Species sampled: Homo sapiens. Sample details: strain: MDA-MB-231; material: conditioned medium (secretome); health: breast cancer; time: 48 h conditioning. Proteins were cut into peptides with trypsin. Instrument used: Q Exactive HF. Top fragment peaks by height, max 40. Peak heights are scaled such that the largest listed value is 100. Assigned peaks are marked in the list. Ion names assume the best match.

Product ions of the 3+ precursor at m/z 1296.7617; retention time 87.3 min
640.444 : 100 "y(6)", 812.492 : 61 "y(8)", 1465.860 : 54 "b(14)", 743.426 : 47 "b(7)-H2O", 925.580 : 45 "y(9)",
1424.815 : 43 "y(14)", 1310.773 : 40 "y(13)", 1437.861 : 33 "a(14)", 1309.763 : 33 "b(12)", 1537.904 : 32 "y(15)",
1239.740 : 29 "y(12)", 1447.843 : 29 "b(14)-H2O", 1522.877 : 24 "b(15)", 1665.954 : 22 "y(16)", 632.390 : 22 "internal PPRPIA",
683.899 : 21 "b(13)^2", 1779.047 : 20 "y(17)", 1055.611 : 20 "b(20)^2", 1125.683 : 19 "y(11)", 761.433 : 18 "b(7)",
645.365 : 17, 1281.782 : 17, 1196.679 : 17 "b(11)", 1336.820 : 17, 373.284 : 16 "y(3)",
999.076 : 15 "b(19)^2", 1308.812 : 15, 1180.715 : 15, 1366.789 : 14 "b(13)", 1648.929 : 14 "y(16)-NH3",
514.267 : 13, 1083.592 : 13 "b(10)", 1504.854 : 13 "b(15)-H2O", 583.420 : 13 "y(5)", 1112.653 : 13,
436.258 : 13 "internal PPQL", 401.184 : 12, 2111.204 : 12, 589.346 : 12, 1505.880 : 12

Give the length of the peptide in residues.
The peptide is 37 residues long.

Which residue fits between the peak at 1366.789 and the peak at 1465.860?
The gap comes to 99.071. The residue that fits is valine (V), residue mass 99.068.

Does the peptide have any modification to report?
None to report.

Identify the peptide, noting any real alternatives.
EPPRPIAPPQLLGVGPTYLLIQLNANSIIGDGPIILK (confidence 0.99)

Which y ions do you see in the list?
y3, y5, y6, y8, y9, y11, y12, y13, y14, y15, y16 and y17.

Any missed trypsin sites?
No, none.

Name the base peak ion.
At m/z 640.444: y(6), corresponding to the last 6 residues (GPIILK), charge 1+.

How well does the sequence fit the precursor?
The calculated value is m/z 1296.7502, and the resulting error is +8.9 ppm.